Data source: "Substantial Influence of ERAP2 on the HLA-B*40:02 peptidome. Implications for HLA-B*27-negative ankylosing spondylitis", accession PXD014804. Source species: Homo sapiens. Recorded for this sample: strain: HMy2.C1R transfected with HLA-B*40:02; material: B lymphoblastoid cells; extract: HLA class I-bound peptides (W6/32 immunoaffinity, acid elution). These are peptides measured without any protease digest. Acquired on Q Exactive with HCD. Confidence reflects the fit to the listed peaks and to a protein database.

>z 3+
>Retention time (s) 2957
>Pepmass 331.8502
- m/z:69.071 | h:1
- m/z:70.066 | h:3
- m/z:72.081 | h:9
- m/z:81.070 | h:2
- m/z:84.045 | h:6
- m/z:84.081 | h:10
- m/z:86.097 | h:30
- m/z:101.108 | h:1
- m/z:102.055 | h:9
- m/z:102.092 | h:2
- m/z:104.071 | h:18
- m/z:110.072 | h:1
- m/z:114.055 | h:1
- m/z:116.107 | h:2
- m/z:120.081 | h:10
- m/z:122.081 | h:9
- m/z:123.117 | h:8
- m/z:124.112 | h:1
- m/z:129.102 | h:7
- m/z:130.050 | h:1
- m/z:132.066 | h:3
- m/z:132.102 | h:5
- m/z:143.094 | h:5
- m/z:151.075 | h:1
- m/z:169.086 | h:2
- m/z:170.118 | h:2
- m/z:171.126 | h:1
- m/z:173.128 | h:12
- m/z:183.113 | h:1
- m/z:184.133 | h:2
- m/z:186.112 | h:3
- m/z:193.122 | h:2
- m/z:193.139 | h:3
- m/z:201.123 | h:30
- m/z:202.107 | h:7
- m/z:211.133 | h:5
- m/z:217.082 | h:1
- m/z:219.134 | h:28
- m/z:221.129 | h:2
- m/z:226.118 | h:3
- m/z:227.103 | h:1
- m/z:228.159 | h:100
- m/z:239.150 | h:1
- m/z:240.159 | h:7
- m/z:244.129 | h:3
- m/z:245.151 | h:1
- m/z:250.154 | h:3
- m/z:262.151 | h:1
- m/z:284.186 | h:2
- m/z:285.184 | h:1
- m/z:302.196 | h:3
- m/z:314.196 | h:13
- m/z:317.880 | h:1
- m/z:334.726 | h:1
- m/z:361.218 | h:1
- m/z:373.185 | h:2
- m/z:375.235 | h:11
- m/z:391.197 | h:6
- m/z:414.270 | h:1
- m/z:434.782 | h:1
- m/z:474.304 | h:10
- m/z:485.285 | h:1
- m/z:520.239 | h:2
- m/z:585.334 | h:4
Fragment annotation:
- 132.102: y1 +L
- 219.134: y2 +S
- 375.235: y3 +R
- 474.304: y4 +V
- 244.129: b2 +KD
- 391.197: b3 +F
- 520.239: b4 +E
- 201.123: y2-H2O
- 585.334: y5-H2O
- 226.118: b2-H2O
- 227.103: b2-NH3
- 114.055: b2-NH3²⁺
- 373.185: b3-H2O
- 101.108: a1
- 72.081: V immonium
- 84.045: E-H2O immonium
- 84.081: K-NH3 immonium
- 86.097: L/I immonium
- 102.055: E immonium
- 120.081: F immonium
Top hit: KDFEVRSL
Assignment confidence: very high, 99%
Could also be: none close
Mass error: -0.3 ppm
Matched intensity: 42%
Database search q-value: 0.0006
Taxon: Homo sapiens
Measured neutral mass: 992.529 Da